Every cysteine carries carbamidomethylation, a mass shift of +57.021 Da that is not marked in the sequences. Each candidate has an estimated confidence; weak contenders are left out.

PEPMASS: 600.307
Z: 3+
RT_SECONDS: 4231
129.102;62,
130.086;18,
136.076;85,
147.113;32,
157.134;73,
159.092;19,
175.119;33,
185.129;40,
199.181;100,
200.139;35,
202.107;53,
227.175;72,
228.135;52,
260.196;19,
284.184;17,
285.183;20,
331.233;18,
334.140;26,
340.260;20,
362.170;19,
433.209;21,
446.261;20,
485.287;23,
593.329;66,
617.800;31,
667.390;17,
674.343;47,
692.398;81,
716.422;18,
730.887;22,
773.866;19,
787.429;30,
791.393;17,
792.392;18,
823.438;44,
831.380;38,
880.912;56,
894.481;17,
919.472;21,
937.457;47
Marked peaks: 147.113 -> y1, 260.196 -> y2, 331.233 -> y3, 446.261 -> y4, 593.329 -> y5, 692.398 -> y6, 823.438 -> y7, 894.481 -> y8, 791.393 -> b7, 129.102 -> y1-18, 130.086 -> y1-17, 334.140 -> int FDA, 362.170 -> int PTY, 433.209 -> int VFDA, 136.076 -> immonium Y
Ranked matches: {"[Acetyl]-ASTKPTYNAMVFDAIK": "99%"}
Theoretical neutral mass: 1797.8971 Da; Intensity explained: 37%; Bonds covered: 9 of 15; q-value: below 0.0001; Protein match: Histone H1 (Esi_0059_0085, D8LQ80); Observed mass: 1797.899 Da; Residues whose order the peaks leave open: A1-Y7

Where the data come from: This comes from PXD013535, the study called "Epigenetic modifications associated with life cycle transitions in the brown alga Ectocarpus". Sample source (organism): Ectocarpus siliculosus. Experimental condition: strain: Ec32; material: histones from isolated nuclei; extract: acid-extracted histones, SDS-PAGE gel band, protease digest. The peptides come from proteins digested with trypsin. The mass spectrometer used was Q Exactive HF-X, with HCD as the fragmentation method.